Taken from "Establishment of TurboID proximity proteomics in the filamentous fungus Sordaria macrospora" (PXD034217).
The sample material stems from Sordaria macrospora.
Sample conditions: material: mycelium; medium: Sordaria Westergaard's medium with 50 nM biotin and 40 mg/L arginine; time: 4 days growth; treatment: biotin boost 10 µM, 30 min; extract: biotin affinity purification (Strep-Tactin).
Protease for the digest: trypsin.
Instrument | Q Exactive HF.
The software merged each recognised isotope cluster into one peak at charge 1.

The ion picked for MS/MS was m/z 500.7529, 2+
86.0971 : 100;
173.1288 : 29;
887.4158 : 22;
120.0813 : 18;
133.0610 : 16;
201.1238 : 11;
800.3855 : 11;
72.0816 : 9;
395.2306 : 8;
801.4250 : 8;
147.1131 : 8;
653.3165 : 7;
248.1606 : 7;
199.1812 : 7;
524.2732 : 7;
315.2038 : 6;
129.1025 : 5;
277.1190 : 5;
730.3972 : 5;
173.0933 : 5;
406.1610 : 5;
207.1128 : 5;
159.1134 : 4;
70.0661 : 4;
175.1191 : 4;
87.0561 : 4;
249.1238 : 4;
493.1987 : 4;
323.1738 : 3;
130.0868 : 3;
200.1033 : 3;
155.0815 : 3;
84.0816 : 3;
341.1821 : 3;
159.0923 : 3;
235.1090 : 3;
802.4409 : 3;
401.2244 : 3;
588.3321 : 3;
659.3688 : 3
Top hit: ISFEEFTK
Assignment confidence: 0.99
Other candidates: none close
PTMs: none
Molecular formula: C47H69N9O15
Calculated mass: 999.4913 Da
Mass error: -0.1 ppm
Intensity explained: 72%
Source protein: Calcineurin subunit B (SMACR_02674, A0A8S9A4H9)
Residues: 184-191
Organism: Sordaria macrospora
Observed mass: 999.491 Da
Residues whose order the peaks leave open: none
Marked peaks:
84.08  immonium K-NH3
86.10  immonium L/I
120.08  immonium F
129.10  y1-H2O
130.09  y1-NH3
147.11  y1
173.13  a2
201.12  b2
207.11  int(SF-CO)
235.11  int(SF)
248.16  y2
249.12  int(FT)
277.12  int(FE)
395.23  y3
406.16  int(FEE)
524.27  y4
653.32  y5
800.39  y6
887.42  y7